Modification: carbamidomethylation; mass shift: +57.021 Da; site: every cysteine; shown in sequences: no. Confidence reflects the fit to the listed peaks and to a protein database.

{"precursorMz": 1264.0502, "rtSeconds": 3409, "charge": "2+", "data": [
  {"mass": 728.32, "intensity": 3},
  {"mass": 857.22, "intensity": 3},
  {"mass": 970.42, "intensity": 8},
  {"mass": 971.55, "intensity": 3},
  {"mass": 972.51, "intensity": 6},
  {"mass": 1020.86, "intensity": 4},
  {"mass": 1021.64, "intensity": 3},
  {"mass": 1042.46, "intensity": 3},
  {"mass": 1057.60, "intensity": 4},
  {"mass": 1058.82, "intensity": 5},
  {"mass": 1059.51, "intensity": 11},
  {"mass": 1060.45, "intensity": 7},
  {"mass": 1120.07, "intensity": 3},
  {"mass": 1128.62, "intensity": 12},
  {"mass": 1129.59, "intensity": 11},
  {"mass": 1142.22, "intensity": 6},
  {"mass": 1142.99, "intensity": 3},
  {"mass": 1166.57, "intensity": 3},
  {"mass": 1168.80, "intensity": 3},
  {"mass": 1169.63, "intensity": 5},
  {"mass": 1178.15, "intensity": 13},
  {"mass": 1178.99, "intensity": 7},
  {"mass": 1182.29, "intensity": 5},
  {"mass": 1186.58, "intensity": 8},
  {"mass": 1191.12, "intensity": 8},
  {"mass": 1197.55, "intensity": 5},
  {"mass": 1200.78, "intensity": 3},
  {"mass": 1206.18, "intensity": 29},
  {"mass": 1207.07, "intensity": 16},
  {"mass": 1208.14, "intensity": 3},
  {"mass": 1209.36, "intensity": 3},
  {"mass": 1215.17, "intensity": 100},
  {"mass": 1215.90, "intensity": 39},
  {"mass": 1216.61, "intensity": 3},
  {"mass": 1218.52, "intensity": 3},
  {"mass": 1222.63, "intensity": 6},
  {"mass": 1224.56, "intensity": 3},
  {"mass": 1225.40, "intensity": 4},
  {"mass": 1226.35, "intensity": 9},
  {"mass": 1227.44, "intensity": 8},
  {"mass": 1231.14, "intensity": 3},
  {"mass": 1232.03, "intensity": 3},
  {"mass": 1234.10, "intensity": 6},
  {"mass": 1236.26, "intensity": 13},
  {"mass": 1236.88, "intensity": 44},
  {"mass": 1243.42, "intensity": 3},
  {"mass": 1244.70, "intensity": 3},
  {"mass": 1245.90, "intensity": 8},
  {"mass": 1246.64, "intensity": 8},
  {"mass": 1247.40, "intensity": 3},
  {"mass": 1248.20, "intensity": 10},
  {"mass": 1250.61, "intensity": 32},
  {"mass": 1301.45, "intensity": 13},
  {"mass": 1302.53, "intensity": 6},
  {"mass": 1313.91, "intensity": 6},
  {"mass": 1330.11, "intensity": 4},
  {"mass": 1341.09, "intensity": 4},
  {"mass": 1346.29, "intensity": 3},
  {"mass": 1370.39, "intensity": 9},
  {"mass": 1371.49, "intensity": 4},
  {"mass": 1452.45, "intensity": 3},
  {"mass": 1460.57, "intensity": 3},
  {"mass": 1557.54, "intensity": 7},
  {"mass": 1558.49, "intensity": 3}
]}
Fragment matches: {"1059.51": "y(9)", "1226.35": "y(10)", "1557.54": "y(13)", "1178.15": "y(21)(2+)", "728.32": "b(8)", "857.22": "b(9)", "970.42": "b(10)", "1057.60": "b(11)", "1301.45": "b(13)", "1042.46": "y(9)-NH3", "1128.62": "y(10)-H3PO4", "1243.42": "y(11)-H3PO4", "1452.45": "y(12)-H2O", "1370.39": "b(14)-H3PO4", "1215.17": "parent-H3PO4(2+)", "971.55": "b(10) isotope", "1060.45": "y(9) isotope", "1227.44": "y(10) isotope", "1302.53": "b(13) isotope", "1371.49": "b(14)-H3PO4 isotope", "1558.49": "y(13) isotope"}
Proposed sequence: GDAAGDKLELSEDS[+79.9663]PNSEQELDK - 0.85; else GDAAGDKLELSEDSPNS[+79.9663]EQELDK - 0.05
Chemical formula: C99H160N27O48P; Calculated monoisotopic mass: 2526.0647 Da; Error: +8.4 ppm; Matched intensity: 40%; Bonds covered: 7 of 22; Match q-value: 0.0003; Order not fixed by the main ion series: G1-D2, A3-L8, E12-D13, P15-K23

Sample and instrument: The sample was obtained from Mus musculus. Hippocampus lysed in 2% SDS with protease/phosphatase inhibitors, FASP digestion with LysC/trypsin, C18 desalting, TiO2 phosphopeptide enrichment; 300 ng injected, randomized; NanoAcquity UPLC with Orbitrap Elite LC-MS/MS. Sample details: material: hippocampus; time: 9 months of age; extract: TiO2-enriched phosphopeptides. The digesting enzyme was trypsin. Mass spectrometer LTQ Orbitrap Elite, fragmentation CID. Fragment m/z values are accurate only to about 0.5.